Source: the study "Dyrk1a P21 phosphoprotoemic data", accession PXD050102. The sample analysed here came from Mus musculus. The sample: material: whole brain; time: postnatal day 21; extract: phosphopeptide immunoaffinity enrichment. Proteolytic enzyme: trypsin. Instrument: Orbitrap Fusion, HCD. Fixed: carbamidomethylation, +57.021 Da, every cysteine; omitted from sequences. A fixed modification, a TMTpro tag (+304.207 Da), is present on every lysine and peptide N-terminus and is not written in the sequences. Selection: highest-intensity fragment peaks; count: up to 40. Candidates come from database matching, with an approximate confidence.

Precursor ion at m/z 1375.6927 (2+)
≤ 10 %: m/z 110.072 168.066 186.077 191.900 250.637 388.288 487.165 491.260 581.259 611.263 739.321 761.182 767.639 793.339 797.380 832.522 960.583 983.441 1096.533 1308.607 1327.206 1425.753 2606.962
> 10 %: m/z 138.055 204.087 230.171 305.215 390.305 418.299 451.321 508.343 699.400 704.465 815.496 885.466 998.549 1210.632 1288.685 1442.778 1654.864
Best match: LPS(+79.97)DGELPDPGPCAQQPVGK
Match confidence: 0.99
Other candidates: none
Modifications: phosphorylation on S3
Chemical formula: C104[13C]14H191N26[15N]4O40PS
Calculated mass: 2749.3643 Da
Explained intensity: 73%
Backbone bonds with an ion: 10 of 19
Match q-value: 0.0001
Protein: MKIAA4127 protein (Bltp3a, Q570Z6)
Protein positions: 1021-1040
Taxon: Mus musculus
Neutral mass: 2749.371 Da
Residues whose order the peaks leave open: P2-D4, G5-E6, P8-D9, P10-A14, P17-V18
Fragment assignments:
451.321  y1
508.343  y2
704.465  y4
832.522  y5
960.583  y6
1442.778  y11
1654.864  y13
418.299  b1
797.380  b4
983.441  b6
1096.533  b7
1308.607  b9
815.496  y5-NH3
1425.753  y11-NH3
699.400  b4-H3PO4
885.466  b6-H3PO4
998.549  b7-H3PO4
1210.632  b9-H3PO4
390.305  a1
611.263  int. PGPCAQ
305.215  cleaved tag